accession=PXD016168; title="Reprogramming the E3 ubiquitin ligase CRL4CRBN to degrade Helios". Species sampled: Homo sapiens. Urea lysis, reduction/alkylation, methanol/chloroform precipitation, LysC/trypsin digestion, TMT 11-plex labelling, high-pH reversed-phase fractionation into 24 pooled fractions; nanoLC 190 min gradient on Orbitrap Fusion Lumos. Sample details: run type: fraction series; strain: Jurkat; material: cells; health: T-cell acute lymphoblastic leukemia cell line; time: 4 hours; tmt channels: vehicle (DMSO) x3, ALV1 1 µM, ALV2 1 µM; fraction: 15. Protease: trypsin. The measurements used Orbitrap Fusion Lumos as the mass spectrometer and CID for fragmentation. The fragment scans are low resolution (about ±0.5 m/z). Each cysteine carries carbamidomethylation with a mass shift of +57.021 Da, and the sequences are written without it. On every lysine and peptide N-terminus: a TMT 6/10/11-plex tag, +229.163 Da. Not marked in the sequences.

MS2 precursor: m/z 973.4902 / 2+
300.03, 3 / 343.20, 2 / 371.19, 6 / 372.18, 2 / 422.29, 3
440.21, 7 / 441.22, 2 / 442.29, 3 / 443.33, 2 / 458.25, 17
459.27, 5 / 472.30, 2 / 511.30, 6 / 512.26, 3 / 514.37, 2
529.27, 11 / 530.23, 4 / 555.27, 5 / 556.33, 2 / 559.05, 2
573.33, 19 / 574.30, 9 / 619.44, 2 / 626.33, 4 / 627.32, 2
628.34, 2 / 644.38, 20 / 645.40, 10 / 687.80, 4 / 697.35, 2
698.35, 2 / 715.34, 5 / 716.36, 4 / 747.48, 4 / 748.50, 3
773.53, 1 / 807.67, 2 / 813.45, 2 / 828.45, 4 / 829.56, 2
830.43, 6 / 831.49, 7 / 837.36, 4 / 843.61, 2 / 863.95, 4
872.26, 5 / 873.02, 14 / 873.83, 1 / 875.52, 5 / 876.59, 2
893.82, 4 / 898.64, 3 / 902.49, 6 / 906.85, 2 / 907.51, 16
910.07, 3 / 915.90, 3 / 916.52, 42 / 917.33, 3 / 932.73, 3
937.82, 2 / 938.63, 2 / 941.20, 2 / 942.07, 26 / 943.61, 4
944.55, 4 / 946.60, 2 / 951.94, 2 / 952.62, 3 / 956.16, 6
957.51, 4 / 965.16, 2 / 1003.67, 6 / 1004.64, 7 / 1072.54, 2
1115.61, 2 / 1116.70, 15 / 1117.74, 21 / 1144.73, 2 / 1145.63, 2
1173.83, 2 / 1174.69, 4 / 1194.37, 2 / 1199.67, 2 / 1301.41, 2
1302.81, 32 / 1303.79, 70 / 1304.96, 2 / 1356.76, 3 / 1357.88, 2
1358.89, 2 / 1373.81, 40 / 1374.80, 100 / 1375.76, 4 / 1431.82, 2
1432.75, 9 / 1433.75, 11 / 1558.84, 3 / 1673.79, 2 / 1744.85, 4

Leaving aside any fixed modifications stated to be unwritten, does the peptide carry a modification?
No, nothing to report.

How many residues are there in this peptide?
Residue count: 16.

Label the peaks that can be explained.
573.33 -> y6, 644.38 -> y7, 830.43 -> y9, 943.61 -> y10, 747.48 -> b4, 875.52 -> b5, 1003.67 -> b6, 1116.70 -> b7, 1302.81 -> b9, 1373.81 -> b10, 371.19 -> y4-H2O, 458.25 -> y5-H2O, 555.27 -> y6-H2O, 626.33 -> y7-H2O, 1356.76 -> b10-NH3, 372.18 -> y4-H2O 13C, 556.33 -> y6-H2O 13C, 574.30 -> y6 13C, 627.32 -> y7-H2O 13C, 645.40 -> y7 13C, 876.59 -> b5 13C, 1357.88 -> b10-NH3 13C

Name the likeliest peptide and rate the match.
LEFQQQLGEAPSDASP
Estimated confidence: 99%